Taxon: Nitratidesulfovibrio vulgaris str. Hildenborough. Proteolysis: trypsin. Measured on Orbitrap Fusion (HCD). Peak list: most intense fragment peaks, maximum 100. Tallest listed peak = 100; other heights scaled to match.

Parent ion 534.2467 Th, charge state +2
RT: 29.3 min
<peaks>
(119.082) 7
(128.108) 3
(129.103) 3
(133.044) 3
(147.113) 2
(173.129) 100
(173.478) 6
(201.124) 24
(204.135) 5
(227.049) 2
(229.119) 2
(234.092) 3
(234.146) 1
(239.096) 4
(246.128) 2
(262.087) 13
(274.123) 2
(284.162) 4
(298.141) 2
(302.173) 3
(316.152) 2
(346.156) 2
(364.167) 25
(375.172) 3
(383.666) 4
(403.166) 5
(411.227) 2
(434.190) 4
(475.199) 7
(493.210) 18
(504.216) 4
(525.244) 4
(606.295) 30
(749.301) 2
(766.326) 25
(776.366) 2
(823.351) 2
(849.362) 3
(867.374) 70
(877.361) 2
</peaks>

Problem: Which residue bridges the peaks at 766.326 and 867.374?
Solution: Subtraction gives 101.048, which matches the residue mass of threonine (T) (101.048).

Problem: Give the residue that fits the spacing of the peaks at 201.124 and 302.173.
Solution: gap=101.049; residue=threonine (T); residue mass=101.048

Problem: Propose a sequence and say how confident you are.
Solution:
* SITC(+57.02)LEC(+57.02)GK: 0.99

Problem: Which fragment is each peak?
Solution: a2 = 173.129, y7 = 867.374, y5 = 606.295, y3 = 364.167, y6 = 766.326, b2 = 201.124, y4 = 493.210, internal TC(+57.02) = 262.087, y4-H2O = 475.199, internal C(+57.02)LE = 403.166, y2 = 204.135, y6^2+ = 383.666, parent-H2O^2+ = 525.244, internal TC(+57.02)LE = 504.216, y7^2+ = 434.190, b3-H2O = 284.162, b3 = 302.173, internal ITC(+57.02) = 375.172, y1-H2O = 129.103, internal TC(+57.02)-CO = 234.092, imm C(cam) = 133.044, y7-H2O = 849.362, y1 = 147.113, y3-H2O = 346.156, y6-NH3 = 749.301, internal C(+57.02)L = 274.123, internal C(+57.02)L-CO = 246.128

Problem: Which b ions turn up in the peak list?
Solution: b2 and b3.

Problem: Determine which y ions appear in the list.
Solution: y1, y2, y3, y4, y5, y6 and y7.

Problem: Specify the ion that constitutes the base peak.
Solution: The m/z 173.129 peak is a2, meaning the first 2 residues (SI), charge 1+, minus CO.

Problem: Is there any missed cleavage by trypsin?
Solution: No site was missed.